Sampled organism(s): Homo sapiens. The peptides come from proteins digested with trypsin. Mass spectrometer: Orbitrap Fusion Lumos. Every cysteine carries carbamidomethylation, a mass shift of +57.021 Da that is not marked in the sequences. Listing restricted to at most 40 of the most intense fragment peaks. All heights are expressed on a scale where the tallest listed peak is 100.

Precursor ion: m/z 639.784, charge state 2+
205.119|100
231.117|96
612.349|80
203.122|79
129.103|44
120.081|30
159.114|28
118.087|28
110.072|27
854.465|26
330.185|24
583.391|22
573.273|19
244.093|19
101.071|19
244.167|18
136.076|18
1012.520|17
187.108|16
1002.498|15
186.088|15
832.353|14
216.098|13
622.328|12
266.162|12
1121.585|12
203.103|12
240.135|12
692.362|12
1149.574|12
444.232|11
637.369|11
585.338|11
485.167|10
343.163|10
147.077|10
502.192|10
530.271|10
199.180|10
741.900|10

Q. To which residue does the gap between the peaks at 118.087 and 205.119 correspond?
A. With a residue mass of 87.032, serine (S) matches the gap of 87.032.

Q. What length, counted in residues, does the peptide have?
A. 13 residues in total.

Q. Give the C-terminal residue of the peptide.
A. V, valine.

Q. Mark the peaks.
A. imm Q 101.071, y1 118.087, int(GQ) 186.088, y2-H2O 187.108, a2 203.122, y2 205.119, int(QS) 216.098, b2 231.117, int(NE) 244.093, b3 330.185, int(VNE) 343.163, b4 444.232, b5 573.273, b8 832.353

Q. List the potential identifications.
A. MVVNEGSDGGQSV (99%)

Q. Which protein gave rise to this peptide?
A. Adenosine 5'-monophosphoramidase HINT1 (HINT1, P49773), residues 96 to 108.

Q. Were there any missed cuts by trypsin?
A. It has none.

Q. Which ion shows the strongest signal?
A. The identity of the m/z 205.119 peak is y2: the last 2 residues (SV), charge 1+.

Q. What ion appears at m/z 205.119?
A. Ion: y2. m/z: 205.119. Corresponds to the last 2 residues (SV), charge 1+.